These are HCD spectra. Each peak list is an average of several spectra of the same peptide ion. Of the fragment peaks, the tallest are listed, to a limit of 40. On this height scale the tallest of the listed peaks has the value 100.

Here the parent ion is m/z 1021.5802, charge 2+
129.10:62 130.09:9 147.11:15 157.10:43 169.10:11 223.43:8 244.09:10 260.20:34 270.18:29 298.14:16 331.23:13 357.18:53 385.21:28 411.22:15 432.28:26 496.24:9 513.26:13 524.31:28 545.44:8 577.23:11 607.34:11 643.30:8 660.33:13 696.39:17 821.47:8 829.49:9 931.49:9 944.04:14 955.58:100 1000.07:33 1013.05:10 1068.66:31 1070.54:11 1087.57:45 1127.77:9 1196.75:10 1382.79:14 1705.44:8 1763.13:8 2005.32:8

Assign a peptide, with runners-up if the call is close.
(carb)-LLDQFADKIPAELLTALK
Estimated confidence: 99%
Alternatives: none

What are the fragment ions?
[(147.11, "y_1"), (260.20, "y_2"), (331.23, "y_3"), (432.28, "y_4"), (955.58, "y_9"), (1068.66, "y_10"), (1196.75, "y_11"), (157.10, "b_1"), (270.18, "b_2"), (385.21, "b_3"), (513.26, "b_4"), (660.33, "b_5"), (1087.57, "b_9"), (130.09, "y_1-NH3"), (496.24, "b_4-NH3"), (643.30, "b_5-NH3"), (1070.54, "b_9-NH3"), (129.10, "a_1"), (1013.05, "parent-NH3++"), (169.10, "internal-PA"), (244.09, "internal-DQ"), (298.14, "internal-PAE"), (357.18, "internal-LDQ"), (411.22, "internal-IPAE"), (524.31, "internal-PAELL")]

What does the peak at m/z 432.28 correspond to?
Ion y_4 is the peak at m/z 432.28: the last 4 residues (TALK), charge 1+.

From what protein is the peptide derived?
Probable pyruvate-flavodoxin oxidoreductase (ydbK, P52647), residues 900 to 917.